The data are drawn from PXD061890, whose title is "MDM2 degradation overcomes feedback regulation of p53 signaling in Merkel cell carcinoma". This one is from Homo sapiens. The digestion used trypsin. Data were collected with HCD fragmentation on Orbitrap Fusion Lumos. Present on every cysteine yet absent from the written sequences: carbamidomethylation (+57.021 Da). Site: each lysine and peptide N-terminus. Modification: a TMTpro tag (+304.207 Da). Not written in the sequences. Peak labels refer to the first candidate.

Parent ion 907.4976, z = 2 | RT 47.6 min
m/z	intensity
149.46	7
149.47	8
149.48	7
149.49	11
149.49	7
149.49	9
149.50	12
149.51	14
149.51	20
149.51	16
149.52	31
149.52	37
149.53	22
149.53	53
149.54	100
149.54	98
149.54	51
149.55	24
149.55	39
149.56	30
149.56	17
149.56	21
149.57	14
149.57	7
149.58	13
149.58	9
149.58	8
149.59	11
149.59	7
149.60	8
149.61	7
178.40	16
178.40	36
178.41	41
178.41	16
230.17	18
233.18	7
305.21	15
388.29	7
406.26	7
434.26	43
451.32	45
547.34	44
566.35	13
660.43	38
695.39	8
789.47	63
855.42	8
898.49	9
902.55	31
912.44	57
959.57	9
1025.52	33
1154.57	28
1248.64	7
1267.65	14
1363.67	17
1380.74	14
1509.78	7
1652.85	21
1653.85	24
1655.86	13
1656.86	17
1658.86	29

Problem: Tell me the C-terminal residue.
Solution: The residue is lysine (K).

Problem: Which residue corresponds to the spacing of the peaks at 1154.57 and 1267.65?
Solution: Difference 113.08, in line with leucine or isoleucine (L/I) (residue mass 113.08).

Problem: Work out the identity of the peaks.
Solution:
305.21 → whole tag
406.26 → a1+
434.26 → b1+
451.32 → y1+
547.34 → b2+
566.35 → y2+
660.43 → b3+
695.39 → y3+
789.47 → b4+
855.42 → y4+
898.49 → prec-H2O++
902.55 → b5+
912.44 → y5+
959.57 → b6+
1025.52 → y6+
1154.57 → y7+
1248.64 → b8+
1267.65 → y8+
1363.67 → b9+
1380.74 → y9+

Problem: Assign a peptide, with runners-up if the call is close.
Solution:
#1 ELIEIGCEDK | 0.99